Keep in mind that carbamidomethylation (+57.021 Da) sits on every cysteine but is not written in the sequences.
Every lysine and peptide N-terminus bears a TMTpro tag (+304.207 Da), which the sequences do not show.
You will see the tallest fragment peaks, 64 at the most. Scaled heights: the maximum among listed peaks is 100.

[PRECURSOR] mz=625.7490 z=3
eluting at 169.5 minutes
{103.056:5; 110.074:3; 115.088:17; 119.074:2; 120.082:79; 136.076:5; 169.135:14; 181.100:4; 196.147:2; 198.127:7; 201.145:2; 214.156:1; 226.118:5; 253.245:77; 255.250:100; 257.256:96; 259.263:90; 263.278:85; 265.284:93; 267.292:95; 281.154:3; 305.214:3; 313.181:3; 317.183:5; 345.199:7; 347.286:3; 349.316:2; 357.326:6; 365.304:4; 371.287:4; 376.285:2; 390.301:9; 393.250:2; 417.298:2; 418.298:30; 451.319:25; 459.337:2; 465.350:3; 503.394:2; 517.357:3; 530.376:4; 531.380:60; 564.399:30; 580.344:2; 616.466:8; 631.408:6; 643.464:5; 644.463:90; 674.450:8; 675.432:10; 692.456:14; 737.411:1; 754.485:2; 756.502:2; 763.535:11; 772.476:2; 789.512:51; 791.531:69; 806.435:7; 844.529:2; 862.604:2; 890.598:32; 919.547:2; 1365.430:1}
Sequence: IIIFVPVPQLK, probability 0.99
Theoretical neutral mass: 1874.2254 Da
Share of listed intensity explained: 40%
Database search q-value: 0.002
Taxon: Cricetulus griseus
Peptide ends: one end was not made by the enzyme
Stretches of unproven order: P6-V7
Annotated peaks: 120.082 = imm F; 305.214 = whole tag; 390.301 = a1+; 393.250 = internal VPVP; 418.298 = b1+; 451.319 = y1+; 531.380 = b2+; 564.399 = y2+; 616.466 = a3+; 644.463 = b3+; 674.450 = y3-H2O+; 675.432 = y3-NH3+; 692.456 = y3+; 763.535 = a4+; 789.512 = y4+; 791.531 = b4+; 862.604 = a5+; 890.598 = b5+

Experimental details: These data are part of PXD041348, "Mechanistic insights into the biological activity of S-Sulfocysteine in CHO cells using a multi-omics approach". Species: Cricetulus griseus. Sample conditions: run type: fraction series; strain: CHO-K1 GS; material: cells; extract: tryptic peptides, high pH reversed-phase fraction; fraction: fraction 4. Digestion of the proteins employed trypsin. Instrument for these spectra: timsTOF Pro.